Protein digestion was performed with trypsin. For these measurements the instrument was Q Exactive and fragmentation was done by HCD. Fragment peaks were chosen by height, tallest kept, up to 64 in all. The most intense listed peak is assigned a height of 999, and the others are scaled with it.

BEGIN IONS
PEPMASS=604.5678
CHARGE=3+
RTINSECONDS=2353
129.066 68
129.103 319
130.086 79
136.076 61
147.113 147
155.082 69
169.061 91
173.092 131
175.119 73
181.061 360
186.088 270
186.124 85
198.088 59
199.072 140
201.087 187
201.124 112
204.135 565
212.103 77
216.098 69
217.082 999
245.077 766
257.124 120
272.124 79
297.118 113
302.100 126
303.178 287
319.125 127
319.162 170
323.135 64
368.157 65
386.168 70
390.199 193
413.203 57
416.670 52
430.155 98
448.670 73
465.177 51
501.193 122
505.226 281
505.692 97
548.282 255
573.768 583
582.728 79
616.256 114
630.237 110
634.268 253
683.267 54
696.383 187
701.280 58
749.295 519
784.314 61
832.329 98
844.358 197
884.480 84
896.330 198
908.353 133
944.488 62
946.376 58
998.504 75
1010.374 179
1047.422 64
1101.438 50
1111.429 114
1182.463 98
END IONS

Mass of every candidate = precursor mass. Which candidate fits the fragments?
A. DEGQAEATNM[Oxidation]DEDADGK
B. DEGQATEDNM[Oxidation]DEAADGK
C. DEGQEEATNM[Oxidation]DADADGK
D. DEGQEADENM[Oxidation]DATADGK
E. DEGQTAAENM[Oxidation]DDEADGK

Selected: A, DEGQAEATNM[Oxidation]DEDADGK.

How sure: firm, 99%
Explained peaks: y1-H2O at 129.10; y1-NH3 at 130.09; y1 at 147.11; internal AT-H2O at 155.08; internal AT at 173.09; internal GQ at 186.09; y2-H2O at 186.12; internal TN-H2O at 198.09; internal AE at 201.09; y2 at 204.14; internal TN at 216.10; a2 at 217.08; b2 at 245.08; internal GQA at 257.12; internal AEA at 272.12; b3 at 302.10; y3 at 319.16; internal EGQA at 386.17; y4 at 390.20; y8-CH4SO(2+) at 416.67; b4 at 430.16; y8(2+) at 448.67; b5 at 501.19; y5 at 505.23; y9(2+) at 505.69; y11-H2O(2+) at 582.73; y6-H2O at 616.26; b6 at 630.24; y6 at 634.27; b7-H2O at 683.27; b7 at 701.28; y7 at 749.30; y15(2+) at 784.31; y8-CH4SO at 832.33; y8 at 896.33; y9-CH4SO at 946.38; y9 at 1010.37; y10-CH4SO at 1047.42; y10 at 1111.43; y11 at 1182.46